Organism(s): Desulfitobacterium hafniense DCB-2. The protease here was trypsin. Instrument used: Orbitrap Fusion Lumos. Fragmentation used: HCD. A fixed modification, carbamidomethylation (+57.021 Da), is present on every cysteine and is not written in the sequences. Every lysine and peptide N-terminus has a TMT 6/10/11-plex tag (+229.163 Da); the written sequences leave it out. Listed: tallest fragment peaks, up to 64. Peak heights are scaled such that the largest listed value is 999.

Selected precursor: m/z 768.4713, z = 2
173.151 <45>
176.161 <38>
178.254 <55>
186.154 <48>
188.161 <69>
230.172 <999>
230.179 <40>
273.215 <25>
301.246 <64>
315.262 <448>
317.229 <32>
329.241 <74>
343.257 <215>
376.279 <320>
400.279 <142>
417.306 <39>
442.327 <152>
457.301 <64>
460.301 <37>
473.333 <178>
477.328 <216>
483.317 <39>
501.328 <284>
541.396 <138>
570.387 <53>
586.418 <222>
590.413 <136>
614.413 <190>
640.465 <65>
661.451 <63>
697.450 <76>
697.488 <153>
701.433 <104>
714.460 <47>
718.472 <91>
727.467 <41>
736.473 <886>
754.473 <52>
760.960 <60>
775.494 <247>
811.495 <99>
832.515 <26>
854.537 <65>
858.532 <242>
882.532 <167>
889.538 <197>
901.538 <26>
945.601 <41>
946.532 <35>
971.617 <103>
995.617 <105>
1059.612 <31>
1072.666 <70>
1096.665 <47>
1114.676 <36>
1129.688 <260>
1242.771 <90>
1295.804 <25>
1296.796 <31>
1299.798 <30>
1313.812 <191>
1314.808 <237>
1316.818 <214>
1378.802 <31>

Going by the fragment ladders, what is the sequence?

For the precursor at m/z 768.4713 in charge state 2+, the neutral mass is 1534.928 Da.

y series, read from the C-terminus, starting from water plus a proton (19.018):
y1 376.279: +357.261 = K(+229.16)
y2 477.328: +101.049 = T
y3 590.413: +113.085 = L/I
y4 661.451: +71.038 = A
y5 718.472: +57.021 = G
y6 775.494: +57.022 = G
Taking the last y ion from MH+ leaves 760.44 = an unresolved gap

b series, reading in from the N-terminus, initial value a proton (1.007):
b1 343.257: +342.250 = L/I with the terminal +229.16
b2 400.279: +57.022 = G
b3 501.328: +101.049 = T
b4 614.413: +113.085 = L/I
b? 946.532: +332.119 = an unresolved gap
b? 1059.612: +113.080 = L/I
Spacing between the final b ion and MH+ minus water: 458.31 = perhaps K(+229.16) + T (order unknown)

Across the two ladders, b 614.413 to the complement of y 775.494: 147.04 = M(+15.99)

The matched peptide reads IGTLM(+15.99)GGALTK and has a calculated mass of 1534.916 Da. The masses do not tell L from I, so that choice is not read from the ladders.

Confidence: almost certain, 99%
Fragment assignments:
tag ion: 230.17
a1: 315.26
b1: 343.26
y1: 376.28
b2: 400.28
y2-17: 460.30
a3: 473.33
y2: 477.33
b3-18: 483.32
b3: 501.33
a4: 586.42
y3: 590.41
b4: 614.41
y4: 661.45
b5-64: 697.45
y5: 718.47
parent-64^2: 736.47
b6-64: 754.47
y6: 775.49
b7-64: 811.50
y7-64: 858.53
b8-64: 882.53
b8: 946.53
y8-64: 971.62
b9-64: 995.62
b9: 1059.61
y9-64: 1072.67
b10-64: 1096.67
y10-64: 1129.69